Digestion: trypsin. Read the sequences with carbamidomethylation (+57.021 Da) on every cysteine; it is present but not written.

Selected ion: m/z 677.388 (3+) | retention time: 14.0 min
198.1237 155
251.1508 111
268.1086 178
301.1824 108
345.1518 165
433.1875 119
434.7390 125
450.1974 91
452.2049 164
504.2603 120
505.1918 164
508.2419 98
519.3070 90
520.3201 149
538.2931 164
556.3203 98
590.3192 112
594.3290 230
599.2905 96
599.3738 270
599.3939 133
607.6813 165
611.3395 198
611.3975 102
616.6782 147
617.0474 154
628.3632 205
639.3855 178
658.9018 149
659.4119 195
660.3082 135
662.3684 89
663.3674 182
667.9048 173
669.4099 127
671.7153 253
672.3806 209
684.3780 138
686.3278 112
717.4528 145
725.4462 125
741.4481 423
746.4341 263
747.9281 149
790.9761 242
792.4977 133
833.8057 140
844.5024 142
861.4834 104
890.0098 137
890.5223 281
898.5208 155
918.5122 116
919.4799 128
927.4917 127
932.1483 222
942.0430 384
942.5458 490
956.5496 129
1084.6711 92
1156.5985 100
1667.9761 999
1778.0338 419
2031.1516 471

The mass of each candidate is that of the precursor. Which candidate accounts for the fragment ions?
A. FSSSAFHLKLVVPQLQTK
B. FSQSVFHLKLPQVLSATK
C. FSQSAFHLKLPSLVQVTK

B

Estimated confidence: 99%
Peak annotations:
1667.9761  y15
942.5458  y17^2 M+1
741.4481  y13^2
1778.0338  y16-H2O
942.0430  y17^2
599.3738  y11^2
746.4341  y7
671.7153  p-NH3^3
790.9761  y14^2
594.3290  b10^2
628.3632  y17^3
667.9048  y12^2
345.1518  b3-H2O
898.5208  y16^2
658.9018  y12-H2O^2
890.0098  y16-NH3^2
251.1508  y5-H2O^2
301.1824  y3-H2O
1084.6711  y10
450.1974  b4
519.3070  y5